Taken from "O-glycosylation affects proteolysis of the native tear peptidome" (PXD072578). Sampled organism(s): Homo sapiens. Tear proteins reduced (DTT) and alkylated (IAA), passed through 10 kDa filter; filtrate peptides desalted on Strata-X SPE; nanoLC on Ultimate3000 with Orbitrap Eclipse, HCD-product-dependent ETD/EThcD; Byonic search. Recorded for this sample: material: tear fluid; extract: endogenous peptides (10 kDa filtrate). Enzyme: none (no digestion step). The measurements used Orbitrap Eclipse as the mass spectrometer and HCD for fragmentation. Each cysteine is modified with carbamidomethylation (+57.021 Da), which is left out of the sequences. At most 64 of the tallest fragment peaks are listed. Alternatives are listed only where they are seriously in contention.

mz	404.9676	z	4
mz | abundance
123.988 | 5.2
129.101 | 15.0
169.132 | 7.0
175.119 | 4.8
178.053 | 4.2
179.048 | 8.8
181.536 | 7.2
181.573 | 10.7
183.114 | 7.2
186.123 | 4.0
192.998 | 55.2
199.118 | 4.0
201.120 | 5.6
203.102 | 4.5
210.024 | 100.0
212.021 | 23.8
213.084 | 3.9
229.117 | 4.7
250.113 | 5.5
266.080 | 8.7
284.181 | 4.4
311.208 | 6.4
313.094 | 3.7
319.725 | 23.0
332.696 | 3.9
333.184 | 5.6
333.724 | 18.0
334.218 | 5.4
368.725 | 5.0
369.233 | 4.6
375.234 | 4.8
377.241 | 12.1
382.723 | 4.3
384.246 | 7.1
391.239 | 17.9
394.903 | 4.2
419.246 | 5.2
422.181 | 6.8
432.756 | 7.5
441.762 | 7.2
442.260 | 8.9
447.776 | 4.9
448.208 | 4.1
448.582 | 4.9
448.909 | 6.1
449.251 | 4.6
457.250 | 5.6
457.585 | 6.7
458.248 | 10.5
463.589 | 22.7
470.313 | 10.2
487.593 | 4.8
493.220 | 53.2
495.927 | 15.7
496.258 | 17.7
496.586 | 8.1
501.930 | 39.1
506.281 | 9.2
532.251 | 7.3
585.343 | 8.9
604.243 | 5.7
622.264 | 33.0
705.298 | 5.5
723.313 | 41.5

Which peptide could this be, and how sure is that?
LDGKRKPVTEARSC
Posterior probability: 99%
Not ruled out: none found

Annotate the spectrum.
y4+ (493.220); y6+ (723.313); y13+++ (501.930); y5+ (622.264); y12+++ (463.589); y1+ (179.048); y2+ (266.080); y3+ (422.181); y5-H2O+ (604.243); a2+ (201.120); int. DGKR (457.250); y6-H2O+ (705.298); b8++ (447.776); b2+ (229.117)

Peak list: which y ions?
y1, y2, y3, y4, y5, y6, y12 and y13.

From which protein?
Lactotransferrin (LTF, P02788), residues 595 to 608.

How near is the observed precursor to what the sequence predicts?
Expected m/z 404.9689; deviation -3.2 ppm.